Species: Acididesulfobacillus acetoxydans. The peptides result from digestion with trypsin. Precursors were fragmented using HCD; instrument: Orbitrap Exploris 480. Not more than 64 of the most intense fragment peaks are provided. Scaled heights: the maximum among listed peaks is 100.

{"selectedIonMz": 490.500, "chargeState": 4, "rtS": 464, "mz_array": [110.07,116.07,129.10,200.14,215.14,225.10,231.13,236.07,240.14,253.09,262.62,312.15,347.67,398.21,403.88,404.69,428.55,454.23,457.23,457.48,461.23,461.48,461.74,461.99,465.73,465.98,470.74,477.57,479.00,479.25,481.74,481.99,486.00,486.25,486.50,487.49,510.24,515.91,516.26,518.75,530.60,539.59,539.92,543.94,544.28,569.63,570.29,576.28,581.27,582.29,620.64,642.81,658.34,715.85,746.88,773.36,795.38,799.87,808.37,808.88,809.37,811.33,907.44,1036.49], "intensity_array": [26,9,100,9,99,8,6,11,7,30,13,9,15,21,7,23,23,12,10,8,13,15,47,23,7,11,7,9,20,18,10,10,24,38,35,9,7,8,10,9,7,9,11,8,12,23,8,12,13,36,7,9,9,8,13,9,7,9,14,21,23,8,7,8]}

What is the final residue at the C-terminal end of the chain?
Residue: valine (V).

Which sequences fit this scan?
DHDRVANVEKHEDAKPV, confident, 99%

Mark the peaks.
m/z 110.07: immonium H
m/z 200.14: AK internal
m/z 215.14: y2
m/z 225.10: a2
m/z 253.09: b2
m/z 262.62: b4++
m/z 312.15: b5++
m/z 347.67: b6++
m/z 398.21: y7++
m/z 404.69: b7++
m/z 454.23: b8++
m/z 477.57: b12+++
m/z 486.00: precursor-H2O++++
m/z 486.25: precursor-NH3++++
m/z 486.50: precursor-NH3++++ M+1
m/z 510.24: b9-NH3++
m/z 515.91: b13+++
m/z 518.75: b9++
m/z 539.59: b14+++
m/z 539.92: b14+++ M+1
m/z 569.63: y15+++
m/z 582.29: b15+++
m/z 642.81: b11-NH3++
m/z 658.34: y6
m/z 715.85: b12++
m/z 773.36: b13++
m/z 799.87: b14-H2O++
m/z 808.37: b7
m/z 808.88: b14++
m/z 809.37: b14++ M+1
m/z 907.44: b8
m/z 1036.49: b9

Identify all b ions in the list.
b2, b4, b5, b6, b7, b8, b9, b12, b13, b14 and b15.